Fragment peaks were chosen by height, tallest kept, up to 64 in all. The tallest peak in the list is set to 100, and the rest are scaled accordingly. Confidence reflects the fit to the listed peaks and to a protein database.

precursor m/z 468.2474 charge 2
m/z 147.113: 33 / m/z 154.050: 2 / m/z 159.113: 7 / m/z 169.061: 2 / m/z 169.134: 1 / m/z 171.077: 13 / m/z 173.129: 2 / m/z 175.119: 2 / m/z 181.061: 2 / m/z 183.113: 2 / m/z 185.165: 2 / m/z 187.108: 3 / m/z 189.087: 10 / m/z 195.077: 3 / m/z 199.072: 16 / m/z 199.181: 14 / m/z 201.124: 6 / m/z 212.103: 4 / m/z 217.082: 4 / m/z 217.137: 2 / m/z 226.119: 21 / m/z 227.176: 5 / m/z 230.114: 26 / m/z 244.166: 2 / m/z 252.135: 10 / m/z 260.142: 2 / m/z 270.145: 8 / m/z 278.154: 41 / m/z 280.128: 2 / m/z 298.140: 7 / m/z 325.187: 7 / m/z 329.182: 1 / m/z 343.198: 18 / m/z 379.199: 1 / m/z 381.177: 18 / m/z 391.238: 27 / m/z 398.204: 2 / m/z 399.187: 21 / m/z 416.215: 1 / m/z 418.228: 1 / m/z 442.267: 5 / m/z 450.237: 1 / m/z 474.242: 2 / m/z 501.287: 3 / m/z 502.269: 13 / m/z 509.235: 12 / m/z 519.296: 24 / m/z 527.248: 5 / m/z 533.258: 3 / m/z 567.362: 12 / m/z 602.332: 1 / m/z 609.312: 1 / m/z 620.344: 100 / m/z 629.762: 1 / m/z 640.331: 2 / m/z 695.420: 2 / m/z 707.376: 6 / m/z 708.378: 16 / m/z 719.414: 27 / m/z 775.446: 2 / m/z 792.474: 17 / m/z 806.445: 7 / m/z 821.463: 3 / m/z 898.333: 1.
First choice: ESVTQIMK (99%)
Molecular formula: C39H70N10O14S; Error: +0.9 ppm; Backbone bonds with an ion: 7 of 7; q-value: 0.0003; Protein's organism: Mus musculus; Measured neutral mass: 934.480 Da; Stretches of unproven order: none
Interpreted peaks:
ion	m/z
y1	147.113
int(SV-28)	159.113
int(VT-28)	173.129
int(VT-18)	183.113
int(SV)	187.108
a2	189.087
b2-18	199.072
int(VT)	201.124
int(TQ-18)	212.103
b2	217.082
int(TQ)	230.114
y2-18	260.142
y2	278.154
b3-18	298.140
int(TQI-18)	325.187
int(VTQ)	329.182
int(TQI)	343.198
y3	391.238
b4-18	399.187
int(SVTQ)	416.215
int(VTQI)	442.267
int(TQIM)	474.242
y4-18	501.287
y4-17	502.269
y4	519.296
b5-18	527.248
y5-18	602.332
y5	620.344
b6-18	640.331
y6	719.414
y7	806.445

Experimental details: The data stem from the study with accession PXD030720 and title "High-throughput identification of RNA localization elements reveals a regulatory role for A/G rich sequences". Taxonomy: Mus musculus. Sample details: material: RNA pull-down eluate from differentiated neuronal cell lysate; extract: desthiobiotinylated RNA affinity purification. Digestion was done with trypsin. Spectra from Q Exactive HF. These are deconvoluted peaks, so an ion of higher charge, the precursor included, can appear at its 1+ m/z.